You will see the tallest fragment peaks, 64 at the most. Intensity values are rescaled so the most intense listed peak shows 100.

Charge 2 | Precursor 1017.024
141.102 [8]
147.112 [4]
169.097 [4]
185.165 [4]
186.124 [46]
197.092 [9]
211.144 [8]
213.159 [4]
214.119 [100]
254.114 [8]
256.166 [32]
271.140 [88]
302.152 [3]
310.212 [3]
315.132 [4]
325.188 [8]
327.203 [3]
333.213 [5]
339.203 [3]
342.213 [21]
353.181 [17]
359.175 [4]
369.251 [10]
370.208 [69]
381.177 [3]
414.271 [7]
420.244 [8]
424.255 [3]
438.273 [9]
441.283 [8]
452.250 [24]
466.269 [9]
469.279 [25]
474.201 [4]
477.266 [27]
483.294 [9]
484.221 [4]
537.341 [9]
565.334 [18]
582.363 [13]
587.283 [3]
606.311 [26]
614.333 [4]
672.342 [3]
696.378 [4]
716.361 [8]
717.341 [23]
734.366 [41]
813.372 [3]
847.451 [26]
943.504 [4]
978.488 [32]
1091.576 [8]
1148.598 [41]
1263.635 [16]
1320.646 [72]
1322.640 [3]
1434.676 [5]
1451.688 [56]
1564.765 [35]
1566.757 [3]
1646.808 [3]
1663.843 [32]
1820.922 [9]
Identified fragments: 147.112 is y1; 333.213 is y3; 420.244 is y4; 477.266 is y5; 606.311 is y6; 734.366 is y7; 847.451 is y8; 978.488 is y9; 1091.576 is y10; 1148.598 is y11; 1263.635 is y12; 1320.646 is y13; 1451.688 is y14; 1564.765 is y15; 1663.843 is y16; 214.119 is b2; 271.140 is b3; 370.208 is b4; 469.279 is b5; 582.363 is b6; 716.361 is y7-H2O; 717.341 is y7-NH3; 1646.808 is y16-NH3; 197.092 is b2-NH3; 254.114 is b3-NH3; 353.181 is b4-NH3; 452.250 is b5-NH3; 565.334 is b6-NH3; 696.378 is b7-NH3; 186.124 is a2; 342.213 is a4; 441.283 is a5; 185.165 is internal-VL-CO; 213.159 is internal-VL; 256.166 is internal-VGV; 302.152 is internal-LMG; 315.132 is internal-QEG; 369.251 is internal-GVVL
Plausible peptides:
1. NVGVVLMGDGLMIQEGSSVK (near certain)
Chemical formula: C86H149N23O29S2 | Explained intensity: 88% | Neutral mass: 2032.033 Da | Order taken from the database: N1-V2, S18-V19

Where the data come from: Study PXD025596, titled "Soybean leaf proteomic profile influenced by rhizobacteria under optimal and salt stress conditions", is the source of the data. Sample source (organism): Glycine max. The sample: material: leaf; setting: growth chamber, vermiculite; time: 28 days after planting. The protease here was trypsin. Data were collected on Q Exactive HF.